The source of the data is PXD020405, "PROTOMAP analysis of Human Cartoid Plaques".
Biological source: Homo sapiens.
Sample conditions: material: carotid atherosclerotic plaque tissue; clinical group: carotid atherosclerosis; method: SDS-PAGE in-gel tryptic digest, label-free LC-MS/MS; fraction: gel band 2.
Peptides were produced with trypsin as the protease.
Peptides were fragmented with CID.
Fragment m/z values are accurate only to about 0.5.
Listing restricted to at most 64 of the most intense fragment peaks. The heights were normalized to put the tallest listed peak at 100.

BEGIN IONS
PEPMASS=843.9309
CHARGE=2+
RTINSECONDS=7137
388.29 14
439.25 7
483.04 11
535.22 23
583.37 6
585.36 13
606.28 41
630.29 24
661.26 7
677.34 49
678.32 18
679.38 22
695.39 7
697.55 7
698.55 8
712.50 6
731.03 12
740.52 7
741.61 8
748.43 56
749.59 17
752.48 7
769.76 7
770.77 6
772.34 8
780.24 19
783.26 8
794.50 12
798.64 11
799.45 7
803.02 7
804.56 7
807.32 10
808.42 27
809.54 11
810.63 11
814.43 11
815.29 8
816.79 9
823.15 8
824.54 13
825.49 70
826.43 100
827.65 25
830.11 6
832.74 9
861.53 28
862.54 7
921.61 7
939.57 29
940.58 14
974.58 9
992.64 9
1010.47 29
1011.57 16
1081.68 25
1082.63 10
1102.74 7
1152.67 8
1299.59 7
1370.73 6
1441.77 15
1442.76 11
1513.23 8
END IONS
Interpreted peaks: y4 = 388.29, b4-NH3 = 439.25, y5 = 535.22, b5 = 585.36, y6 = 606.28, y7 = 677.34, y7 M+1 = 678.32, b6-H2O = 695.39, y14++ = 731.03, y8 = 748.43, y8 M+1 = 749.59, b7-H2O = 808.42, b7-H2O M+1 = 809.54, b7 = 826.43, y9 = 861.53, y9 M+1 = 862.54, b8-H2O = 921.61, b8 = 939.57, b8 M+1 = 940.58, y10 = 974.58, b9-H2O = 992.64, b9 = 1010.47, b9 M+1 = 1011.57, b10 = 1081.68, b10 M+1 = 1082.63, y11 = 1102.74, b11 = 1152.67, b12 = 1299.59, b13 = 1370.73, b14 = 1441.77
Matches:
1) [Formyl]-TPTQEQLLAAAM[Oxidation]AAAR | 85%
PTMs: formylation on the N-terminus and oxidation on M12
Formula: C70H119N21O25S
Calculated mass: 1685.8407 Da
Intensity explained: 61%
Cleavages seen: 11 of 15
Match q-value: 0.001
From protein: Adipocyte enhancer-binding protein 1 (AEBP1, Q8IUX7)
Position in protein: 778-793
Protein's organism: Homo sapiens
Order not shown by the fragments: T1-P2, T3-E5, A15-R16